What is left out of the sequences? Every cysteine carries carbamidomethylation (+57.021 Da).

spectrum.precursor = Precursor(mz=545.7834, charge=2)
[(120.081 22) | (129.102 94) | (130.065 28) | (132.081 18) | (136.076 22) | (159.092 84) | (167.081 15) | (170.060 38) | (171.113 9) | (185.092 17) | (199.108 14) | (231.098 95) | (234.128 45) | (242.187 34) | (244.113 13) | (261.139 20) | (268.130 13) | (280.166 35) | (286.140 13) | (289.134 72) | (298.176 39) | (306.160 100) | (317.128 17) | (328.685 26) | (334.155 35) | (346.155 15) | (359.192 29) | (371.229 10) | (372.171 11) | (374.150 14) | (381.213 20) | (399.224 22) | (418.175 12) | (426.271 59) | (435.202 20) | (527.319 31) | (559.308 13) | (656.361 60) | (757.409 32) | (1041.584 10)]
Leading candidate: WFTPSLKPD (99%)
Mods: none | Chemical formula: C53H75N11O14 | Monoisotopic mass: 1089.5495 Da | Matched intensity: 62% | Order taken from the database: W1-F2, S5-L6, P8-D9
Peak assignments:
231.10 y2
359.19 y3
559.31 y5
656.36 y6
328.69 y6++
757.41 y7
334.16 b2
435.20 b3
306.16 a2
167.08 int(PS-H2O)
171.11 int(TP-CO)
185.09 int(PS)
199.11 int(TP)
242.19 int(LK)
268.13 int(TPS-H2O)
280.17 int(PSL-H2O)
286.14 int(TPS)
298.18 int(PSL)
399.22 int(TPSL)
426.27 int(PSLK)
120.08 Imm-F
159.09 Imm-W

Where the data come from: The proteins were cleaved with trypsin. How were the spectra acquired? On Orbitrap Exploris 480, using HCD.